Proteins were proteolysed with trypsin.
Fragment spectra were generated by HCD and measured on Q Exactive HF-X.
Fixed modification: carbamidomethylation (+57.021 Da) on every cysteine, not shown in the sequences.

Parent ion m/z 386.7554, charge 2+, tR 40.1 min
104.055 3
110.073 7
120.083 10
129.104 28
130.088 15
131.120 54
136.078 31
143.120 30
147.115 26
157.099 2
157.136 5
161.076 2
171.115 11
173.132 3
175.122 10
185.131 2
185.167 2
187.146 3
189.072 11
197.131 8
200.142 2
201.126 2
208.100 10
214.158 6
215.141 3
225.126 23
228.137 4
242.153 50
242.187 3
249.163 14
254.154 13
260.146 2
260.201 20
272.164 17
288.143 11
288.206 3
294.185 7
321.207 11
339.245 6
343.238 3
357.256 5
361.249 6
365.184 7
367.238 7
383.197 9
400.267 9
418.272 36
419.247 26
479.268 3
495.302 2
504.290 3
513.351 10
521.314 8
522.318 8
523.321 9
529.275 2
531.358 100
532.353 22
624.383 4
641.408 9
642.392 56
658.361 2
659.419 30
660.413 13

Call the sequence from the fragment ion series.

The precursor has m/z 386.7554 and charge 2+, which gives a neutral mass of 771.496 Da.

We read the y series from the C-terminus, starting from water plus a proton (19.018):
y1 147.115: +128.097 = K
y2 260.201: +113.086 = L/I
y3 361.249: +101.048 = T
y4 418.272: +57.023 = G
y5 531.358: +113.086 = L/I
y6 659.419: +128.061 = Q
From: last y ion; to: whole peptide (MH+); difference: 113.08 = L/I

Spectrum assigned to LQIGTLK (calc. 771.485 Da). Caveat: nothing in these steps tells L from I.

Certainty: 99%
Ion assignments:
* 531.36 = y5
* 642.39 = y6-NH3
* 242.15 = b2
* 418.27 = y4
* 143.12 = int(IG-CO)
* 659.42 = y6
* 129.10 = y1-H2O
* 147.12 = y1
* 225.13 = b2-NH3
* 260.20 = y2
* 272.16 = int(IGT)
* 130.09 = y1-NH3
* 254.15 = int(IGT-H2O)
* 321.21 = y6-H2O++
* 171.12 = int(IG)
* 513.35 = y5-H2O
* 641.41 = y6-H2O
* 197.13 = int(TL-H2O)
* 214.16 = a2
* 361.25 = y3
* 242.19 = y2-H2O
* 215.14 = int(TL)
* 343.24 = y3-H2O
* 187.15 = int(TL-CO)
* 201.13 = y4-NH3++
* 495.30 = b5-H2O